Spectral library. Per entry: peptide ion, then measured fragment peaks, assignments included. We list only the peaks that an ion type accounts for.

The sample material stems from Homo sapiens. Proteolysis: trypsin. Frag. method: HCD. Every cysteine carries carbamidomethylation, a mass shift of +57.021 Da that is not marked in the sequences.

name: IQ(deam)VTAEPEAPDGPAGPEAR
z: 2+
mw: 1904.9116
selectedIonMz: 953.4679
moz: [145.098, 173.093, 175.120, 199.109, 201.088, 201.124, 215.140, 227.103, 229.120, 243.135, 246.157, 298.141, 302.136, 312.157, 330.167, 342.204, 401.204, 425.241, 443.249, 472.254, 483.739, 486.294, 496.280, 514.290, 529.275, 615.336, 625.323, 632.306, 643.333, 697.365, 754.388, 966.469, 1166.548, 1245.591, 1263.602, 1374.633, 1392.647, 1463.684, 1564.726, 1663.798]
abundance: [2, 5, 4, 1, 4, 5, 7, 4, 1, 29, 3, 6, 10, 5, 2, 8, 9, 4, 4, 3, 1, 2, 5, 7, 5, 2, 5, 9, 8, 3, 30, 34, 5, 1, 100, 2, 15, 7, 6, 1]
ion: ["int(TA-CO)", "int(TA)", "y1", "int(EP-CO)", "int(AE)", "int(VT)", "a2", "int(EP)", "int(Q(deam)V)", "b2", "y2", "int(AEP)", "int(TAE)", "int(Q(deam)VT-H2O)", "int(Q(deam)VT)", "b3", "int(Q(deam)VTA)", "b4-H2O", "b4", "y4", "y10^2", "a5", "b5-H2O", "b5", "y5", "a6", "b6-H2O", "y13^2", "b6", "y7", "y8", "y10", "y12", "y13-H2O", "y13", "y14-H2O", "y14", "y15", "y16", "y17"]
Certainty: 0.99

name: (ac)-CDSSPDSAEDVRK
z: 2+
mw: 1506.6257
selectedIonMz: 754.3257
moz: [129.102, 133.043, 147.112, 213.088, 303.215, 402.282, 508.754, 517.311, 653.300, 681.271, 704.229, 717.384, 745.313, 745.813, 804.421, 991.336, 1016.514, 1106.369, 1190.563, 1287.568, 1288.550, 1305.592]
abundance: [2, 3, 2, 2, 2, 100, 3, 5, 9, 16, 27, 2, 25, 57, 37, 3, 11, 91, 20, 2, 7, 82]
ion: ["y1-H2O", "immonium C(cam)", "y1", "int(PD)", "y2", "y3", "y9^2", "y4", "y12^2", "b12^2", "b6", "y6", "parent-H2O^2", "parent-NH3^2", "y7", "b9", "y9", "b10", "y11", "y12-H2O", "y12-NH3", "y12"]
Certainty: 0.90